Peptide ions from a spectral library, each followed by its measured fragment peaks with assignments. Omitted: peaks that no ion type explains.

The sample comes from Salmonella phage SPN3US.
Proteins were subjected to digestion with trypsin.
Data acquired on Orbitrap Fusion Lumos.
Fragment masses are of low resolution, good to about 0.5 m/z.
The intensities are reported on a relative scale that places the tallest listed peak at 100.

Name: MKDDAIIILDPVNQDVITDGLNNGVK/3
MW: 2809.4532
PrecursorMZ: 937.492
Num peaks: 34
129.09 17 y1-H2O
147.15 11 y1
260.14 15 b2
358.08 29 b3-NH3
417.27 16 y4
531.29 23 y5
543.23 20 b5-H2O
561.22 16 b5
646.29 12 a6
656.27 13 b6-H2O
674.26 52 b6
675.27 13 b6 M+1
684.28 13 y7-NH3
701.34 56 y7
702.34 14 y7 M+1
759.36 15 a7
769.38 14 b7-H2O
787.34 67 b7
788.31 26 b7 M+1
816.35 42 y8
817.36 15 y8 M+1
842.10 35 y16++
900.42 56 b8
901.39 30 b8 M+1
917.40 100 y9
918.37 46 y9 M+1
1013.46 35 b9
1014.42 20 b9 M+1
1030.51 72 y10
1031.48 40 y10 M+1
1128.45 26 b10
1129.52 43 y11
1130.55 14 y11 M+1
1244.59 15 y12
Chance of being right: 99%